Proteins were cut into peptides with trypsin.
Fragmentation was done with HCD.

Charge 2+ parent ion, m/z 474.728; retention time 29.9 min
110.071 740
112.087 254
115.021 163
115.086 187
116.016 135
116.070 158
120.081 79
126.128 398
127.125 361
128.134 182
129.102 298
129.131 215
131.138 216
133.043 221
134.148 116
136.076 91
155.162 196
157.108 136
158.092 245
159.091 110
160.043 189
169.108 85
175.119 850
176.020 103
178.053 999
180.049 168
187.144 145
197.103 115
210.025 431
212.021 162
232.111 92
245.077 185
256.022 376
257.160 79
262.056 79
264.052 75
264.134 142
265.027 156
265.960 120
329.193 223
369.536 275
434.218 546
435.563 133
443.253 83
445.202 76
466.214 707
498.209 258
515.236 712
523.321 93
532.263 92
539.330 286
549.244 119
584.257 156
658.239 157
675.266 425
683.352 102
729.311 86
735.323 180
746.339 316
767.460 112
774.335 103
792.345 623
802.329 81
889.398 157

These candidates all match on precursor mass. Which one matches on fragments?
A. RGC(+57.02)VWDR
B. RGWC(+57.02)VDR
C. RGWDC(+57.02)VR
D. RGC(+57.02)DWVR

Option: C; peptide: RGWDC(+57.02)VR. Matched b and y ions per candidate: 4 for A, 5 for B, 8 for C and 5 for D.

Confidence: 99%
Fragment matches: y1 (175.119); y3 (434.218); y4 (549.244); y5 (735.323); y6 (792.345); b4 (515.236); b5 (675.266); b6 (774.335); y1-18 (157.108); y1-17 (158.092); y2-17 (257.160); b2-17 (197.103); b4-17 (498.209); b5-17 (658.239); a6 (746.339); precursor-17^2 (466.214); immonium R-17 (112.087); immonium C(cam) (133.043); immonium W (159.091)